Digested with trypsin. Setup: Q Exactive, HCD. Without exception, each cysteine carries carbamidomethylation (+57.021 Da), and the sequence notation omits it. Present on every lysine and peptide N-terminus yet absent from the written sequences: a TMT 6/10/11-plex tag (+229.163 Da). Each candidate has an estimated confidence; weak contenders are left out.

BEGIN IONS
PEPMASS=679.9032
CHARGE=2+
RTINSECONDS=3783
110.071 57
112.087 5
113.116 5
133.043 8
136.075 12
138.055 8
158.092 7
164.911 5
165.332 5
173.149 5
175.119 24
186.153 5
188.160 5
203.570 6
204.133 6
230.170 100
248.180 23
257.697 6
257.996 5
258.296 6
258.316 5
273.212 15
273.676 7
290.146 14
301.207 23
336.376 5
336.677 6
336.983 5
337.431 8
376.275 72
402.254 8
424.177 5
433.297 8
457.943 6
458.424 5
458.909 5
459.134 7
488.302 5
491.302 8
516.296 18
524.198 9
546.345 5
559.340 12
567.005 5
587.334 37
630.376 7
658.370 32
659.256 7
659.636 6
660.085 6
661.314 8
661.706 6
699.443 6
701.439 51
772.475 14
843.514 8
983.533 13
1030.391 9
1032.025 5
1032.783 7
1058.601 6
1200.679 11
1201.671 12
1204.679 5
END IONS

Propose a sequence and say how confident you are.
1. ATNAAPLDK	99%

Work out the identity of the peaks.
{"whole tag": 230.170, "a1": 273.212, "b1": 301.207, "y1": 376.275, "b2": 402.254, "a3": 488.302, "y2": 491.302, "b3": 516.296, "a4": 559.340, "b4": 587.334, "a5": 630.376, "b5": 658.370, "y4": 701.439, "y5": 772.475, "y6": 843.514, "b8": 983.533, "y8": 1058.601}

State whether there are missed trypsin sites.
None.

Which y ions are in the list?
y1, y2, y4, y5, y6 and y8.